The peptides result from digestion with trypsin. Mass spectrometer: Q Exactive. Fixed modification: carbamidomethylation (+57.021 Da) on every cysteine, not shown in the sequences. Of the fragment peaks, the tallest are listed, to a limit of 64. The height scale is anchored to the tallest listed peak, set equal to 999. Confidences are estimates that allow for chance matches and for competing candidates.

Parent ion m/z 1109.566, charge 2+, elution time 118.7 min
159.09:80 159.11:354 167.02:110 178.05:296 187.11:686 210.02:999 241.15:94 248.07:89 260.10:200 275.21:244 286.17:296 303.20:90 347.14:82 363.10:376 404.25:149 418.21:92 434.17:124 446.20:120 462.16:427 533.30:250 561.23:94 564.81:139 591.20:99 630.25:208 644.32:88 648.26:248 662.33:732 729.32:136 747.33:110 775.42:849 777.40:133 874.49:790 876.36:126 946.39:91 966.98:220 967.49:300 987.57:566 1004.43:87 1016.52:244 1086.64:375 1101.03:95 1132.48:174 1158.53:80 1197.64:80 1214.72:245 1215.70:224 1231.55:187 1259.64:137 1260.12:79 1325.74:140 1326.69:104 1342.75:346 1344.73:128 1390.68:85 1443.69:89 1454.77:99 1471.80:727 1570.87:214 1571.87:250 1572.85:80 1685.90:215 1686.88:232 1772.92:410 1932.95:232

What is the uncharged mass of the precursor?
First m/z − 1.00728, then × 2: 2217.117 Da.

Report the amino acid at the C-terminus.
The residue is lysine (K).

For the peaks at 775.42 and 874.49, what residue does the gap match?
The interval measures 99.07 and matches valine (V), residue mass 99.07.

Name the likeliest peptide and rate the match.
* SVVCSDVEQQVIVIEEEKK: 99%

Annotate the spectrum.
159.11  a2
187.11  b2
248.07  int CS
260.10  int VC
275.21  y2
286.17  b3
347.14  int VCS
363.10  int CSD
404.25  y3
418.21  a4
446.20  b4
462.16  int VCSD
533.30  y4
630.25  b6-H2O
644.32  y5-H2O
648.26  b6
662.33  y5
729.32  b7-H2O
747.33  b7
775.42  y6
874.49  y7
876.36  b8
966.98  y16++
967.49  y16++ iso1
987.57  y8
1004.43  b9
1016.52  y17++
1086.64  y9
1132.48  b10
1231.55  b11
1325.74  y11-NH3
1342.75  y11
1443.69  b13
1454.77  y12-NH3
1471.80  y12
1570.87  y13
1571.87  y13 iso1
1685.90  y14
1772.92  y15
1932.95  y16

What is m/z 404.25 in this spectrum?
The signal at m/z 404.25 is annotated y3: the last 3 residues (EKK), charge 1+.

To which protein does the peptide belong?
Probable ATP-dependent RNA helicase DDX46 (DDX46, Q7L014, Homo sapiens), residues 587 to 605 (shared; other genes: 1).

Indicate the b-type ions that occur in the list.
b2, b3, b4, b6, b7, b8, b9, b10, b11 and b13.

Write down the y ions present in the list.
y2, y3, y4, y5, y6, y7, y8, y9, y11, y12, y13, y14, y15, y16 and y17.